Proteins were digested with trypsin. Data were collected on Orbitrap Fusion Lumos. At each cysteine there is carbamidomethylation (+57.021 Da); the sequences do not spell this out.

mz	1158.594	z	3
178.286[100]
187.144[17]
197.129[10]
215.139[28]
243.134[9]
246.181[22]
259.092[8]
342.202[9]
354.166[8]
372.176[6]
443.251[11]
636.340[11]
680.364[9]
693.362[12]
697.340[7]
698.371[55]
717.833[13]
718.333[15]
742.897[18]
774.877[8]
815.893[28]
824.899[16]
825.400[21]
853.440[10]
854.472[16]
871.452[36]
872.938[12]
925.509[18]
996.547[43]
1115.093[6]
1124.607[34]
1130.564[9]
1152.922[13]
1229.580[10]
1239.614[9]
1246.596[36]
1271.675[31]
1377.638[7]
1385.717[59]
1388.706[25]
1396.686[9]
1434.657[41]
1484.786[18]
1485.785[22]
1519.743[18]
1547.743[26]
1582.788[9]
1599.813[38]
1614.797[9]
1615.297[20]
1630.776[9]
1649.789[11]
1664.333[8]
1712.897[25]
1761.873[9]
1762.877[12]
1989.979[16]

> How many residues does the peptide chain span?
Residue count: 30.

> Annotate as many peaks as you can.
1385.72 -> y12 | 698.37 -> y6 | 996.55 -> y9 | 1434.66 -> b12 | 1599.81 -> y14 | 1246.60 -> b10 | 871.45 -> b7 | 1124.61 -> y10 | 1271.68 -> y11 | 215.14 -> a2 | 815.89 -> b14-H2O++ | 1547.74 -> b13 | 1388.71 -> b24++ | 1712.90 -> y15 | 1485.79 -> y13 13C | 246.18 -> y2 | 825.40 -> b14++ 13C | 1615.30 -> b28++ 13C | 925.51 -> y8 | 1484.79 -> y13 | 742.90 -> y13++ | 1519.74 -> a13 | 1989.98 -> b17 | 824.90 -> b14++ | 854.47 -> y7 | 718.33 -> b12++ 13C | 717.83 -> b12++ | 1152.92 -> parent-NH3+++ | 1762.88 -> b15 13C | 693.36 -> y12++ | 636.34 -> y11++ | 443.25 -> int TLLD | 853.44 -> b7-H2O | 1630.78 -> b14-H2O | 243.13 -> b2 | 1239.61 -> b21++ | 680.36 -> y6-H2O | 1582.79 -> y14-NH3 | 342.20 -> int LLD | 1614.80 -> b28++ | 1761.87 -> b15 | 1664.33 -> b29++ | 259.09 -> int EE | 354.17 -> b3-H2O | 697.34 -> b6-H2O | 1377.64 -> b11 | 372.18 -> b3

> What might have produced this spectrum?
ELEETIRPYDMGITLLDVNFQAARPPEEVK - 0.99

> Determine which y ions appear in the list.
y2, y6, y7, y8, y9, y10, y11, y12, y13, y14 and y15.

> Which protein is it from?
Protein HflK (hflK, P0ABC8), residues 219 to 248.

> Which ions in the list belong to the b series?
b2, b3, b7, b10, b11, b12, b13, b14, b15, b17, b21, b24, b28 and b29.

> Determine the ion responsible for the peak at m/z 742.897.
That's y13++ at m/z 742.897, in other words the last 13 residues (VNFQAARPPEEVK), charge 2+.